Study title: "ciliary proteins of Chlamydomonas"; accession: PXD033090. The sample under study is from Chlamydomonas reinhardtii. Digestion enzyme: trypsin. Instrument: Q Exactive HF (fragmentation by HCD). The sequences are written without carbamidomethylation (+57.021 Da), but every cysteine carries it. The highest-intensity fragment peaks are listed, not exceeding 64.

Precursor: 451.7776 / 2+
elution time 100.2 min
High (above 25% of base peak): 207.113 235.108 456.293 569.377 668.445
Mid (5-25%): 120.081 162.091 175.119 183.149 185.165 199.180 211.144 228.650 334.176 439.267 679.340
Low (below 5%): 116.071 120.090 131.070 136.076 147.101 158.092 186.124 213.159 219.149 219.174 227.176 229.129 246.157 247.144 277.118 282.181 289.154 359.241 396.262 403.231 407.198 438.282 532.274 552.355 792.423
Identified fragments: 120.081 -> immonium F | 158.092 -> y1-NH3 | 175.119 -> y1 | 183.149 -> IP-CO internal | 185.165 -> VI-CO internal | 207.113 -> a2 | 211.144 -> IP internal | 213.159 -> VI internal | 219.149 -> FV-CO internal | 228.650 -> y4++ | 229.129 -> y2-NH3 | 235.108 -> b2 | 246.157 -> y2 | 247.144 -> FV internal | 282.181 -> PIA internal | 334.176 -> b3 | 359.241 -> y3 | 438.282 -> y4-H2O | 439.267 -> y4-NH3 | 456.293 -> y4 | 552.355 -> y5-NH3 | 569.377 -> y5 | 668.445 -> y6
ID: SFVIPIAR, 99%
Calculated monoisotopic mass: 901.5385 Da | Precursor error: +2.3 ppm | Intensity explained: 88% | Organism: Chlamydomonas reinhardtii | Order taken from the database: S1-F2